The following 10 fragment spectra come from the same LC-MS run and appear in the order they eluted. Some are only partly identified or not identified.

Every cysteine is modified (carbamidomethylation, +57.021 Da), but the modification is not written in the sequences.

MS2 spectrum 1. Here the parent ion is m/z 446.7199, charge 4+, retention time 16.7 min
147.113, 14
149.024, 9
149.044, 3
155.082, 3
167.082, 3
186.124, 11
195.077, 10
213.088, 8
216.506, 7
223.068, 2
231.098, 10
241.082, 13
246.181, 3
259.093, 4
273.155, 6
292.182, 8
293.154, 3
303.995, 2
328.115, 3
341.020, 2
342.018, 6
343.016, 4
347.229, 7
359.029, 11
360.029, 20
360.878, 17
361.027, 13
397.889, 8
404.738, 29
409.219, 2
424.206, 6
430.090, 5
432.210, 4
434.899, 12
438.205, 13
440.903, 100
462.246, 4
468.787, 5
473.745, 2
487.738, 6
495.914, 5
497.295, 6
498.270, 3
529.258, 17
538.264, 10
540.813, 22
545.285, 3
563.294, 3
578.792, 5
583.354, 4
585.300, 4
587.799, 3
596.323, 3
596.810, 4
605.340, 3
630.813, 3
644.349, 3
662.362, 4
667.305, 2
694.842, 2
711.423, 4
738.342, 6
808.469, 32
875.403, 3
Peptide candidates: unidentified

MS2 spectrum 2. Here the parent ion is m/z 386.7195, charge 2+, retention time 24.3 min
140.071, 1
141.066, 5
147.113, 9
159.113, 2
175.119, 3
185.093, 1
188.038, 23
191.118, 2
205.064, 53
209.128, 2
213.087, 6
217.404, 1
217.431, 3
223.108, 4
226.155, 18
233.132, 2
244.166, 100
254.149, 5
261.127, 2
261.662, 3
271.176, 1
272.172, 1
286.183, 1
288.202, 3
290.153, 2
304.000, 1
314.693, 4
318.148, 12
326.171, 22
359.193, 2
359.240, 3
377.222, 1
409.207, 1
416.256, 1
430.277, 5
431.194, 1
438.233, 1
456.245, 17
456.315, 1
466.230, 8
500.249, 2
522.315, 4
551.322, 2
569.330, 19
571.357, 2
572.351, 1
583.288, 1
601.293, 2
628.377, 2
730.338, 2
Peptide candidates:
1) LNDAALR (tentative)
Explained peaks:
430.277	y4
175.119	y1
359.240	y3
288.202	y2
271.176	y2-NH3
Likely also present: GM[Oxidation]LPDPK/2 at m/z 387.20, with y1 147.113, b2 205.064, y2 244.166, b3 318.148, y3 359.193, y4 456.245, y5 569.330

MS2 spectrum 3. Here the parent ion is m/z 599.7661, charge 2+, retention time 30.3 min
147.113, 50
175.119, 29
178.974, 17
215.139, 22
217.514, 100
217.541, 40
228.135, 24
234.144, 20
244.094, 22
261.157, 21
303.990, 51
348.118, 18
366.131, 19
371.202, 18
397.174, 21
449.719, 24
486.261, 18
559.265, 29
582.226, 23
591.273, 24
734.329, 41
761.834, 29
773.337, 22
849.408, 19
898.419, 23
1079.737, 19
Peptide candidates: no reliable match

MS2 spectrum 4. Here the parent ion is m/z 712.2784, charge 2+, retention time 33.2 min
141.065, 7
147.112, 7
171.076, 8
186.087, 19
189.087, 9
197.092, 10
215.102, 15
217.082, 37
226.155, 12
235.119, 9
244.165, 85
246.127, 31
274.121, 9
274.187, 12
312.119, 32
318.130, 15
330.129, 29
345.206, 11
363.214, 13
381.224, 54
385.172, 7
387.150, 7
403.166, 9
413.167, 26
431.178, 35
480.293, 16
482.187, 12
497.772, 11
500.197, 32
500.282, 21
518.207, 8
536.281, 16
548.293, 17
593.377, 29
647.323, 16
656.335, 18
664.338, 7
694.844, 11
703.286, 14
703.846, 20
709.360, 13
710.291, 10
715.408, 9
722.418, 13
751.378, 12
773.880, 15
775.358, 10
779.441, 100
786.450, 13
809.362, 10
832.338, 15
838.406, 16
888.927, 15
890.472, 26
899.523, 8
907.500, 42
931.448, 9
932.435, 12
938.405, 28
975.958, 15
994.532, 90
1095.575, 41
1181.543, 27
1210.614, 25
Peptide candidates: not identified

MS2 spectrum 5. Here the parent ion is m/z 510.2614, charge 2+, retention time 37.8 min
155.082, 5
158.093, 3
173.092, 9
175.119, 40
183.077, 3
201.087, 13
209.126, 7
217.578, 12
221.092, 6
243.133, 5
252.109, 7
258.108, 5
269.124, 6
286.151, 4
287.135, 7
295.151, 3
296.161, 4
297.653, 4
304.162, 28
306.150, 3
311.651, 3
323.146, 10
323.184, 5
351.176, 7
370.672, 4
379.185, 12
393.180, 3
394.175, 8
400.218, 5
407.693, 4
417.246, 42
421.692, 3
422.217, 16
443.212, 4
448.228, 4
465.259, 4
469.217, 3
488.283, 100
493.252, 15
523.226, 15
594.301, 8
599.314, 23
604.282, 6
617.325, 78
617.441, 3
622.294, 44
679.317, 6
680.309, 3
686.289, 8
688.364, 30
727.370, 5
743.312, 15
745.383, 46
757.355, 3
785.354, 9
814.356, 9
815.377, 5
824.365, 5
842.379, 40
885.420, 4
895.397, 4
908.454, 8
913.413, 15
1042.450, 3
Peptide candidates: none found
Part of the spectrum fits: VGGHAAEYGAEALER/3 at m/z 510.58, with y1 175.119, y2 304.162, b4 351.176, y3 417.246, b5 422.217, y4 488.283, b6 493.252, y5 617.325, b7 622.294, y6 688.364, y7 745.383, b8 785.354, b9 842.379, y8 908.454, b10 913.413

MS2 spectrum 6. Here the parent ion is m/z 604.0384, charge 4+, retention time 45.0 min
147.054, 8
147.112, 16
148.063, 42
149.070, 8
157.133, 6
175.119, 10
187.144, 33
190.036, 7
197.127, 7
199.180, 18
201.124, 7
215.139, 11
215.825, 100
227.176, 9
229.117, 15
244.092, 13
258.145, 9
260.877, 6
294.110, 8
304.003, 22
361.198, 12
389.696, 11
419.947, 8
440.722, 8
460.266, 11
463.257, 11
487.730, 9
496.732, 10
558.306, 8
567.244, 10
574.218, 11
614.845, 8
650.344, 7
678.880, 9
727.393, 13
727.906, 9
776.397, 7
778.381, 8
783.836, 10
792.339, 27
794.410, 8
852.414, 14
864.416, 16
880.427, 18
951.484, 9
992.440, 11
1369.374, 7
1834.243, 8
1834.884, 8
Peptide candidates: unassigned

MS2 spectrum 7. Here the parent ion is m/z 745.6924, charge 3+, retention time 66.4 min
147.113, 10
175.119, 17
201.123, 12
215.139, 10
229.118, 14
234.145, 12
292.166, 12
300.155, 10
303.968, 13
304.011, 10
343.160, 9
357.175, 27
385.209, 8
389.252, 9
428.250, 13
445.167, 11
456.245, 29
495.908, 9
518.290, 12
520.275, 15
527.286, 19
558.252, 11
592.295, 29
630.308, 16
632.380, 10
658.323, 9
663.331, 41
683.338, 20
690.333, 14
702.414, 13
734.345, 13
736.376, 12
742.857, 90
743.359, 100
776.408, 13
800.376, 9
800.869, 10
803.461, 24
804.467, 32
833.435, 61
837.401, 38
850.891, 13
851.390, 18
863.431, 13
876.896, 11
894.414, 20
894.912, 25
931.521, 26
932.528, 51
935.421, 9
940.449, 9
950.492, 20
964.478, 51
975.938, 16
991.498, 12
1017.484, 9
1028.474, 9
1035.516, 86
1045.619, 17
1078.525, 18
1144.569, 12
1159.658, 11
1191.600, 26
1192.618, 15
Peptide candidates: no reliable match
Part of the spectrum fits: ADIGVAMGIAGSDVSK/2 at m/z 745.88, with y1 147.113, y2 234.145, b3 300.155, b4 357.175, b5 456.245, b6 527.286, y6 592.295, b7 658.323, y7 663.331, y9 833.435, y10 964.478, y11 1035.516, y13 1191.600

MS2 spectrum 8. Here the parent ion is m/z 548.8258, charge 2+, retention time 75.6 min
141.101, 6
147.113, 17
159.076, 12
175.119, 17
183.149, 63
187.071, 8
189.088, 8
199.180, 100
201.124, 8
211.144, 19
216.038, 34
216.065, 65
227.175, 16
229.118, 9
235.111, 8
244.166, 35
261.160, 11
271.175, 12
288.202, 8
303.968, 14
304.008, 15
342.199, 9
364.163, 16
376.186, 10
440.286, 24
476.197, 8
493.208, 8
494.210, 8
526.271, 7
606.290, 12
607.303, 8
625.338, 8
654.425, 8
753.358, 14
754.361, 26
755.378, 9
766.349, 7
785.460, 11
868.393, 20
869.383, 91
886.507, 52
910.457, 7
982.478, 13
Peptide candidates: unknown

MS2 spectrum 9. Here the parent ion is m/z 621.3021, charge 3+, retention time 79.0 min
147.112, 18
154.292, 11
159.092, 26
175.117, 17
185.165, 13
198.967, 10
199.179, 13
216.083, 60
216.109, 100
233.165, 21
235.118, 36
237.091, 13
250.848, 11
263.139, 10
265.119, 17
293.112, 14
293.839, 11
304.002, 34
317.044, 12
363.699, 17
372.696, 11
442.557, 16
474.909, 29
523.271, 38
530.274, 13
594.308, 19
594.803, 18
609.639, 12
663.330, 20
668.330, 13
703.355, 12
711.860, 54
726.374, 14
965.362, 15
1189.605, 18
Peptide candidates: unassigned

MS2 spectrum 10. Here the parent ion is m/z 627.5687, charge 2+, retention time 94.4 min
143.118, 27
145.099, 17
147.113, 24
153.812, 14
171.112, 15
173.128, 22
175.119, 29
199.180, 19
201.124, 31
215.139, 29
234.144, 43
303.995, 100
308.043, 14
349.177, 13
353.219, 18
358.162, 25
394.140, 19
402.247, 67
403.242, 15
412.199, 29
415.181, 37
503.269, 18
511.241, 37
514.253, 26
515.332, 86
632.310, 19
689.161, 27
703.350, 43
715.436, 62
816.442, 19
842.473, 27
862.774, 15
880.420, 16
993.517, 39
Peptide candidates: no confident match

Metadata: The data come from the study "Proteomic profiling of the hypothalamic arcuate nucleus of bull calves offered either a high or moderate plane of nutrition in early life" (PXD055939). Source organism: Bos taurus. The study asks how a high versus moderate plane of nutrition from 2 to 12 weeks of age affects the proteome of the hypothalamic arcuate nucleus in dairy bull calves, in the context of earlier reproductive development. Arcuate nucleus tissue was collected at 12 weeks of age from calves in both diet groups and analysed by label-free proteomics, alongside miRNA and mRNA sequencing. Recorded for this sample: material: hypothalamic arcuate nucleus. Digestion was done with trypsin. Which instrument and fragmentation? Q Exactive HF and HCD.